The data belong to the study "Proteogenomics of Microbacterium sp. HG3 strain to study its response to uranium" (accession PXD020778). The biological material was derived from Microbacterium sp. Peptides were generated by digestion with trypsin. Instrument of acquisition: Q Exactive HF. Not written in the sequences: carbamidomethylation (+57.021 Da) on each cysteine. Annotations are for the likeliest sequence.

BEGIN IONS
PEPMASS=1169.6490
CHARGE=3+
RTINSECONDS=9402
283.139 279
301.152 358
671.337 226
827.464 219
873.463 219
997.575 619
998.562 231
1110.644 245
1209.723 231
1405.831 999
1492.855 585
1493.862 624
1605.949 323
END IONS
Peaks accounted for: y8 at 827.46, y10 at 997.58, y11 at 1110.64, y12 at 1209.72, y14 at 1405.83, y15 at 1492.86, y16 at 1605.95, b3 at 301.15, b9 at 873.46, b3-H2O at 283.14, b7-H2O at 671.34, y15 isotope at 1493.86
Sequence: AQTVSTTAIDPTVAAGAAQFLSPVVLGLQALTIN[Ammonia-loss]GK - 20% / AQTVSTTAIDPTVAAGAAQFLSPVVLGLQ[Ammonia-loss]ALTINGK - 10%
Measured neutral mass: 3505.925 Da